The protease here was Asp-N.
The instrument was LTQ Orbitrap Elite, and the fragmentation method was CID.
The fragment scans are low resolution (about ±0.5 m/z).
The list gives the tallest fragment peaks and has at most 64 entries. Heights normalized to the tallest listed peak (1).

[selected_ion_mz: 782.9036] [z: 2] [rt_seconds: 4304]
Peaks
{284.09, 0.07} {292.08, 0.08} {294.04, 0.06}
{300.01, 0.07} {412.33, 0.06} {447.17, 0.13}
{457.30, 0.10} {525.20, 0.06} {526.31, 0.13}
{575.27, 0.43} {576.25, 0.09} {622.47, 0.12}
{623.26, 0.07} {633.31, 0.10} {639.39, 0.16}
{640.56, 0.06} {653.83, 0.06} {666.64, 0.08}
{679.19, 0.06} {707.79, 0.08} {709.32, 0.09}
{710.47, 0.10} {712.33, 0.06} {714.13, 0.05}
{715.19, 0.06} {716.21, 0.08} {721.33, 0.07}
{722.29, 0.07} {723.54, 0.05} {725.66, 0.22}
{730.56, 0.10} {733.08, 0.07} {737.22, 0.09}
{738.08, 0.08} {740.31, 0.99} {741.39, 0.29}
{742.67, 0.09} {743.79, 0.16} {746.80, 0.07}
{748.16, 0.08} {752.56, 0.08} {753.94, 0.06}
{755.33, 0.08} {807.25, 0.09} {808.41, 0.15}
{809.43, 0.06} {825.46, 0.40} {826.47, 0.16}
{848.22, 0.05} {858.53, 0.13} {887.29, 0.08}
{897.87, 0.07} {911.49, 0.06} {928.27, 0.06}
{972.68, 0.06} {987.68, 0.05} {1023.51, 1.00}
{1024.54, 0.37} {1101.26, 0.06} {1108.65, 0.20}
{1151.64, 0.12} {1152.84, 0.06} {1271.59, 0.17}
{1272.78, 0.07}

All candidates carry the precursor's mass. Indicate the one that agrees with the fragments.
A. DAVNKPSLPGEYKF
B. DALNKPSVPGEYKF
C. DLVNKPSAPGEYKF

B fits best. For the b and y ions, the match counts are 9 for A, 13 for B and 8 for C.

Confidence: firm, 99%
Ions assigned: 457.30 [y3]; 525.20 [b5-NH3]; 622.47 [b6-NH3]; 633.31 [y11²⁺]; 639.39 [b6]; 640.56 [b6 isotope]; 709.32 [b7-NH3]; 725.66 [y13²⁺]; 740.31 [y6]; 741.39 [y6 isotope]; 808.41 [b8-NH3]; 809.43 [b8-NH3 isotope]; 825.46 [b8]; 826.47 [b8 isotope]; 1023.51 [y9]; 1024.54 [y9 isotope]; 1108.65 [b11]; 1151.64 [y10]; 1152.84 [y10 isotope]; 1271.59 [b12]; 1272.78 [b12 isotope]